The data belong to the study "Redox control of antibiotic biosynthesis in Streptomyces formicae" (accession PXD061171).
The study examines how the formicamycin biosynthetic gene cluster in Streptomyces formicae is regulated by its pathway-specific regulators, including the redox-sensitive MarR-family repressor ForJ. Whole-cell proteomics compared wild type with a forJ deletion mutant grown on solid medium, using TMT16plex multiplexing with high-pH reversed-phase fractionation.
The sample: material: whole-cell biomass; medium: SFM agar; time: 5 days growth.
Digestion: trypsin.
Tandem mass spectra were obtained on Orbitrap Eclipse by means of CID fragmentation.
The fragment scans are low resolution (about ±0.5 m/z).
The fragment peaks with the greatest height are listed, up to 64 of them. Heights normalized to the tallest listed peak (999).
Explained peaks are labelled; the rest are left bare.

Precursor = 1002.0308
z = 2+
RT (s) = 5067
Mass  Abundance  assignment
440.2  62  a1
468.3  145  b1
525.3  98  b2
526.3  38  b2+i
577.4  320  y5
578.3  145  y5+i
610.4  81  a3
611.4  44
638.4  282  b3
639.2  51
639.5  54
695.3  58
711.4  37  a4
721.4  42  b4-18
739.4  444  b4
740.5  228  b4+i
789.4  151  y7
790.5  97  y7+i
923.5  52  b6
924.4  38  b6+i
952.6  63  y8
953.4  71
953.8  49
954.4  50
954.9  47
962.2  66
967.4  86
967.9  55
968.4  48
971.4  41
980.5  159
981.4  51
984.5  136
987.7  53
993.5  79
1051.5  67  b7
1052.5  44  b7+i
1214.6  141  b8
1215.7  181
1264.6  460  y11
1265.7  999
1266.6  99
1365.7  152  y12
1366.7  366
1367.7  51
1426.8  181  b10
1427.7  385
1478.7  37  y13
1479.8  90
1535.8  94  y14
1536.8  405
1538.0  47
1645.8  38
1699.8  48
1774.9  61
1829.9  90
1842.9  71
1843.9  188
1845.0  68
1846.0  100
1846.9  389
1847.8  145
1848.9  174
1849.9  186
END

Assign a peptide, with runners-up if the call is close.
(+304.21)-YGLTPSQYPDFAALR [firm]

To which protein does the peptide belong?
DNA polymerase I (polA, A0A291Q672), residues 190 to 204.